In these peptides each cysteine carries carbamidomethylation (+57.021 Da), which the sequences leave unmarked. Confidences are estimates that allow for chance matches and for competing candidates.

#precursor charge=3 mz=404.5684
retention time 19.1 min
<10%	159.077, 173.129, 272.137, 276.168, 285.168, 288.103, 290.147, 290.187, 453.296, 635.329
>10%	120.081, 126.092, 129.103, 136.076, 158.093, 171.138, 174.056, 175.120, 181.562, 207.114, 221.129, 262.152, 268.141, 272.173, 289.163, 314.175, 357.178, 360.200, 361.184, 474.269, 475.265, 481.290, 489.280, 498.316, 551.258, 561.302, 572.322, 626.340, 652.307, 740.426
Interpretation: QRPVK[Acetyl]SLADR
Assignment confidence: high
Modified residues: acetylation on K5 | Elemental formula: C51H90N18O16 | Theoretical neutral mass: 1210.6782 Da | Intensity explained: 42% | Bonds covered: 7 of 9 | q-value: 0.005 | From protein: RNA annealing protein YRA1 (YRA1, Q12159) | Position in protein: 161-170 | Taxon: Saccharomyces cerevisiae | Precursor neutral mass: 1210.683 Da
Assigned peaks: 126.092 is immonium K(ac)-17, 158.093 is y_1-17, 175.120 is y_1, 268.141 is b_2-17, 272.137 is y_2-18, 285.168 is b_2, 290.147 is y_2, 361.184 is y_3, 453.296 is a_4, 474.269 is y_4, 481.290 is b_4, 561.302 is y_5

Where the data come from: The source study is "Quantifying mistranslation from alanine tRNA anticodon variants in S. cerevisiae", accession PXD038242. Sample from Saccharomyces cerevisiae. Sample details: material: cells; medium: medium lacking leucine and uracil. Digestion of the proteins employed trypsin. Instrument: Orbitrap Eclipse, HCD.